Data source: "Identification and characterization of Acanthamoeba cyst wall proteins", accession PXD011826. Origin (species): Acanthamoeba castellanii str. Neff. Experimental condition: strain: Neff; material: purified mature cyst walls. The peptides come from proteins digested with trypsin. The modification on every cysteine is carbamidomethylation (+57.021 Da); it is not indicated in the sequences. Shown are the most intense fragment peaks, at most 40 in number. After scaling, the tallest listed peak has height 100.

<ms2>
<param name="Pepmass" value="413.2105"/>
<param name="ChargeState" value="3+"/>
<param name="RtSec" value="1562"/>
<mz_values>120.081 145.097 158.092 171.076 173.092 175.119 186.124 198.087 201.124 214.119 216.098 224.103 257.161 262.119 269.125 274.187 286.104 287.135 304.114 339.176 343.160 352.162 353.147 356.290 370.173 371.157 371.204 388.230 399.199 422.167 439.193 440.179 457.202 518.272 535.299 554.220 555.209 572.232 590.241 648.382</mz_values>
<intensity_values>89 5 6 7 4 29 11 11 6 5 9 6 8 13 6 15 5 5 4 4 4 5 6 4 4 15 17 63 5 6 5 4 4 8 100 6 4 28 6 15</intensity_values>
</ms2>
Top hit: QSATSDLFNVR [99%]
Mods: none; Formula: C52H84N16O19; Calculated monoisotopic mass: 1236.6099 Da; Matched intensity: 87%; Bonds covered: 7 of 10; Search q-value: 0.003; Protein's organism: Acanthamoeba castellanii; Precursor neutral mass: 1236.610 Da; Order not fixed by the main ion series: Q1-S2, T4-D6
Fragment ions: y4 at 535.299 | imm(F) at 120.081 | y3 at 388.230 | y1 at 175.119 | b6-H2O at 572.232 | y3-NH3 at 371.204 | y2 at 274.187 | y5 at 648.382 | b4-NH3 at 371.157 | FN internal at 262.119 | NV-CO internal at 186.124 | b2-H2O at 198.087 | b2 at 216.098 | y2-NH3 at 257.161 | y4-NH3 at 518.272 | y1-NH3 at 158.092 | b3-H2O at 269.125 | b6 at 590.241 | b3 at 287.135 | NV internal at 214.119 | TSD-H2O internal at 286.104 | AT-CO internal at 145.097 | b4-H2O at 370.173 | b5-H2O at 457.202 | TSD internal at 304.114 | AT internal at 173.092